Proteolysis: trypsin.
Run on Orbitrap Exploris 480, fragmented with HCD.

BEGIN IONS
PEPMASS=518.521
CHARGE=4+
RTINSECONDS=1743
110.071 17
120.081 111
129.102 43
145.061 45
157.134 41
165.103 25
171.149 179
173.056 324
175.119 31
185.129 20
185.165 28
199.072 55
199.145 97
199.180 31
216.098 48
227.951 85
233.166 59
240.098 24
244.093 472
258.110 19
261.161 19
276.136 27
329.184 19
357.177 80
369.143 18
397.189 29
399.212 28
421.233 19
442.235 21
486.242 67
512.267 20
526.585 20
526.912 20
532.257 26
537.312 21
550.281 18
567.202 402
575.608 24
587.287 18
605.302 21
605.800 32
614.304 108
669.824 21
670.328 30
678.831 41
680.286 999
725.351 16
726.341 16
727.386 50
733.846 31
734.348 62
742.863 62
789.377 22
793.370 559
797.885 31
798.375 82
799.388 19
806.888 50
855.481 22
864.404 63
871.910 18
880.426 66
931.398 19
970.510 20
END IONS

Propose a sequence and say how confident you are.
VVIFQQEQEN(deam)KIQSHSR
How sure: 98%
Other contenders: -

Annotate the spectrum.
110.071 Imm-H | 120.081 Imm-F | 171.149 a2+ | 175.119 y1+ | 199.145 b2+ | 329.184 IQS internal | 399.212 y3+ | 486.242 y4+ | 550.281 y9++ | 587.287 y14+++ | 605.302 y10-H2O++ | 605.800 y10-NH3++ | 614.304 y5+ | 669.824 y11-H2O++ | 670.328 y11-H2O++ 13C | 678.831 y11++ | 727.386 y6+ | 734.348 y12-NH3++ | 742.863 y12++ | 797.885 y13-H2O++ | 798.375 y13-NH3++ | 806.888 y13++ | 855.481 y7+ | 871.910 y14-NH3++ | 880.426 y14++ | 970.510 y8+

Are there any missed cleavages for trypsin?
1, on the C-terminal side of K11.

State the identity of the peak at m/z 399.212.
Peak at m/z 399.212, assigned y3+: the last 3 residues (HSR), charge 1+.